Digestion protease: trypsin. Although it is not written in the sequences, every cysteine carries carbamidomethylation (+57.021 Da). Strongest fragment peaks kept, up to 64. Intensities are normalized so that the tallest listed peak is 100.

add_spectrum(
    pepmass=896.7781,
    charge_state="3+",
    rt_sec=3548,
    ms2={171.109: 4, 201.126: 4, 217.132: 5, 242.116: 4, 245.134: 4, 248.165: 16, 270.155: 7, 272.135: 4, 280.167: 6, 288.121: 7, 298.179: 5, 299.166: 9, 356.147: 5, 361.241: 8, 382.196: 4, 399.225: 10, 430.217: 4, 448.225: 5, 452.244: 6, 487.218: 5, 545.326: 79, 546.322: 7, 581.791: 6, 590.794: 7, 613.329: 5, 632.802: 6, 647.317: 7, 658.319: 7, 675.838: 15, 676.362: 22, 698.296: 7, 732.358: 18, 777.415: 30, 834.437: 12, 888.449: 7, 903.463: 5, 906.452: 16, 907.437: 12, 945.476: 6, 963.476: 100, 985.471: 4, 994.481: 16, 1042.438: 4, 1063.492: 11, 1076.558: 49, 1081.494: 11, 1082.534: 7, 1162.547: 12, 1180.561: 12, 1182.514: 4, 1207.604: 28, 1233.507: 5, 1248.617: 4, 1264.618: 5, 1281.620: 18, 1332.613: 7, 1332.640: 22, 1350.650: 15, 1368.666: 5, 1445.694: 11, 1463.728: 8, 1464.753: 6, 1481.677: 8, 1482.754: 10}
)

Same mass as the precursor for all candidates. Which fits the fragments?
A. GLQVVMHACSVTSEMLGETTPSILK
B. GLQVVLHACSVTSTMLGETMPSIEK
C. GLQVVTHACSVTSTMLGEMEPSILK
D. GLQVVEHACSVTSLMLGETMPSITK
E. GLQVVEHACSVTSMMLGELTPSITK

Pick D, GLQVVEHACSVTSLMLGETMPSITK.

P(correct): 99%
Fragment ions: 248.17 [y(2)]; 361.24 [y(3)]; 545.33 [y(5)]; 676.36 [y(6)]; 777.42 [y(7)]; 906.45 [y(8)]; 963.48 [y(9)]; 1076.56 [y(10)]; 1207.60 [y(11)]; 171.11 [b(2)]; 299.17 [b(3)]; 382.20 [b(7)^2+]; 834.44 [b(8)]; 994.48 [b(9)]; 1081.49 [b(10)]; 1180.56 [b(11)]; 590.79 [b(11)^2+]; 1281.62 [b(12)]; 1368.67 [b(13)]; 888.45 [y(8)-H2O]; 945.48 [y(9)-H2O]; 1063.49 [b(10)-H2O]; 1162.55 [b(11)-H2O]; 581.79 [b(11)-H2O^2+]; 1264.62 [b(12)-NH3]; 632.80 [b(12)-NH3^2+]; 1350.65 [b(13)-H2O]; 675.84 [b(13)-H2O^2+]; 1463.73 [b(14)-H2O]; 732.36 [b(14)-H2O^2+]; 201.13 [internal VT]; 217.13 [internal LM-CO]; 245.13 [internal LM]; 280.17 [internal PSI-H2O]; 288.12 [internal GET]; 298.18 [internal PSI]; 399.23 [internal PSIT]; 546.32 [y(5) M+1]; 1464.75 [b(14)-H2O M+1]